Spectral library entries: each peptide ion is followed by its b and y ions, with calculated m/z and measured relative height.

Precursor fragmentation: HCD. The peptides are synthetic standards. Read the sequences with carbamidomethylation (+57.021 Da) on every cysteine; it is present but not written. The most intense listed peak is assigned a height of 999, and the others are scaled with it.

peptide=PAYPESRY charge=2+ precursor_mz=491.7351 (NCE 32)
169.097 629 b2
326.158 140 y5²⁺
332.160 90 b3
407.690 30 y6²⁺
425.214 180 y3
554.257 70 y4
651.310 999 y5
814.373 450 y6
885.410 390 y7

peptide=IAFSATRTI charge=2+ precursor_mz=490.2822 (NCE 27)
132.102 90 y1
185.128 430 b2
233.150 80 y2
332.197 40 b3
398.222 160 y7²⁺
419.229 20 b4
424.735 30 b8²⁺
490.298 300 y4
561.336 350 y5
648.367 699 y6
795.436 999 y7
866.473 440 y8

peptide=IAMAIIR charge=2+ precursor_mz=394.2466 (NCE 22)
175.119 30 y1
185.128 400 b2
288.203 30 y2
302.186 120 y5²⁺
316.169 40 b3
337.705 10 y6²⁺
387.206 30 b4
401.287 110 y3
472.324 300 y4
603.365 999 y5
674.402 569 y6

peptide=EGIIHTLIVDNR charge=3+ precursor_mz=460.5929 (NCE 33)
175.119 90 y1
187.071 20 b2
252.132 40 y4²⁺
289.162 999 y2
308.674 10 y5²⁺
404.189 450 y3
484.270 60 y8²⁺
503.257 709 y4
540.812 10 y9²⁺
616.341 320 y5
625.864 20 y11²⁺
651.346 20 b6
729.425 140 y6
764.430 10 b7
830.473 90 y7
967.532 20 y8